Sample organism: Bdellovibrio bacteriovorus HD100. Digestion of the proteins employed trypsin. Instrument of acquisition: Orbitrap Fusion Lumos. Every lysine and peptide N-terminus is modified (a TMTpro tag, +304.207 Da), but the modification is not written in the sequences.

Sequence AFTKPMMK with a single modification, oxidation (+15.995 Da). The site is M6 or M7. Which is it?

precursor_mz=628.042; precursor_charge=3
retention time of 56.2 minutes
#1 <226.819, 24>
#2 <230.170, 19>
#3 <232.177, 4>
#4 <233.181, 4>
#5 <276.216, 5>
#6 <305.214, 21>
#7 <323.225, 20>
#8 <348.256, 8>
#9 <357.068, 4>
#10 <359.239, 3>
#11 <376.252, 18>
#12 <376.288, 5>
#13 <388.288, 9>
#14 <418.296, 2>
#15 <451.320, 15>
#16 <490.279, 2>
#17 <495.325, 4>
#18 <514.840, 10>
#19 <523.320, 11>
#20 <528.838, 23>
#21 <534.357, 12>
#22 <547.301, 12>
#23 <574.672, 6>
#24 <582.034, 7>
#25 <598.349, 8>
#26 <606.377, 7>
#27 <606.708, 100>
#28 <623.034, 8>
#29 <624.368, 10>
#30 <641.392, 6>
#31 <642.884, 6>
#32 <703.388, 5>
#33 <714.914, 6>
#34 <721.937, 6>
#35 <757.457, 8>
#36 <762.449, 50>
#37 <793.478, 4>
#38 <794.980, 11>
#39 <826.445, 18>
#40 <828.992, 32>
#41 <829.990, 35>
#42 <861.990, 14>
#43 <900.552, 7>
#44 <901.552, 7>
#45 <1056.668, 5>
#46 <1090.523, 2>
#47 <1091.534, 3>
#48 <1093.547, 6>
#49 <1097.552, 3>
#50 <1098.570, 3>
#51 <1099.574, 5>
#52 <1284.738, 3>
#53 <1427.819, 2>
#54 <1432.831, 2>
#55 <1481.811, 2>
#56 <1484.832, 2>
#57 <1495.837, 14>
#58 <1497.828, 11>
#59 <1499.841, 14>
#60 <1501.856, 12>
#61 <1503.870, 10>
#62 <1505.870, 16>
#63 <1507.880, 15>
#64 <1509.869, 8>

It is M7, and not M6, that fits y2 at 598.349 and b6++ at 642.884. AFTKPMM(ox)K, with M7 as the site.

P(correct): 98%
Explained peaks:
y1 451.320
y2 598.349
y4 826.445
b1 376.252
b2 523.320
b3 624.368
b4 1056.668
b4++ 528.838
b6++ 642.884
y2-CH4SO 534.357
y4-CH4SO 762.449
a1 348.256
a2 495.325
parent-CH4SO+++ 606.708
cleaved tag 305.214